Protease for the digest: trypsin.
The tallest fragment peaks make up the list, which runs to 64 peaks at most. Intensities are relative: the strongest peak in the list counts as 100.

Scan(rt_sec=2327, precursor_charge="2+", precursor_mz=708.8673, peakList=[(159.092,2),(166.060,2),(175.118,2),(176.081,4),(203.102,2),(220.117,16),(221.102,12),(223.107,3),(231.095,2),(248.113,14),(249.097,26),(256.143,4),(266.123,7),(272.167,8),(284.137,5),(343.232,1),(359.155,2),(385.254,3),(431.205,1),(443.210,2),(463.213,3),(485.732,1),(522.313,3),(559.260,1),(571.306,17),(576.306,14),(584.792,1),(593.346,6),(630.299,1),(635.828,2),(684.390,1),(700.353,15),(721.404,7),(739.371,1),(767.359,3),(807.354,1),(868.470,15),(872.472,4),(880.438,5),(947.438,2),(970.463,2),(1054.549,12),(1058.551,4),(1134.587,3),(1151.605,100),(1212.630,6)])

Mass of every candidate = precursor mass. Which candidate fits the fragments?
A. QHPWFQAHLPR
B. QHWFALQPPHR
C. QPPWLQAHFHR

The peptide is QHPWFQAHLPR (A). Matched b and y ions stand at 11 for A, 4 for B and 1 for C.

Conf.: 99%
Ions assigned:
175.118 y1
272.167 y2
385.254 y3
522.313 y4
593.346 y5
721.404 y6
868.470 y7
1054.549 y8
1151.605 y9
576.306 y9++
266.123 b2
1134.587 y9-NH3
248.113 b2-H2O
249.097 b2-NH3
807.354 b6-NH3
700.353 precursor-NH3++
256.143 internal-PW-CO
284.137 internal-PW
431.205 internal-PWF
559.260 internal-PWFQ
630.299 internal-PWFQA
767.359 internal-PWFQAH
159.092 immonium W